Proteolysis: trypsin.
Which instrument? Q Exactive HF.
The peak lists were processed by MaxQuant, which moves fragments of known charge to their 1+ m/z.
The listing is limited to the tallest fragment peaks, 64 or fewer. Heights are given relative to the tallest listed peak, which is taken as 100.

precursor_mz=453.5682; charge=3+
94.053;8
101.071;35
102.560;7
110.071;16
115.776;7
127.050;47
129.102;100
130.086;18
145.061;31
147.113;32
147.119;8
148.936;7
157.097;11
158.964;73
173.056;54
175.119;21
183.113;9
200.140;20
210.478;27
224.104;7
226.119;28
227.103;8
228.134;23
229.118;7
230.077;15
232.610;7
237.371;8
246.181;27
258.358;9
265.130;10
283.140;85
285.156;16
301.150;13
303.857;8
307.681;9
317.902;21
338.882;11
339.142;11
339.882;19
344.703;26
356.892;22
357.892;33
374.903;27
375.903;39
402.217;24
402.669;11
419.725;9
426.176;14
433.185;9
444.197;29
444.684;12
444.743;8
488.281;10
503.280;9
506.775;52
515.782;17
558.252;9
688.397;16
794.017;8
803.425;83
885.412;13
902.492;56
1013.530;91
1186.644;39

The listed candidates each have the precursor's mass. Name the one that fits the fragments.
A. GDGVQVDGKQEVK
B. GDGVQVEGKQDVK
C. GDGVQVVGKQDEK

A; GDGVQVDGKQEVK. Count of matched b and y ions: 12 for A, 9 for B and 8 for C.

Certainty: 0.99
Fragment matches:
101.071,imm(Q)
129.102,y(1)-H2O
130.086,y(1)-NH3
145.061,a(2)
147.113,y(1)
173.056,b(2)
230.077,b(3)
246.181,y(2)
285.156,GVQ internal
301.150,DGK internal
307.681,y(5)-NH3++
344.703,y(6)++
402.217,y(7)++
503.280,y(4)
506.775,y(9)-H2O++
515.782,y(9)++
688.397,y(6)
803.425,y(7)
902.492,y(8)
1013.530,y(9)-NH3
1186.644,y(11)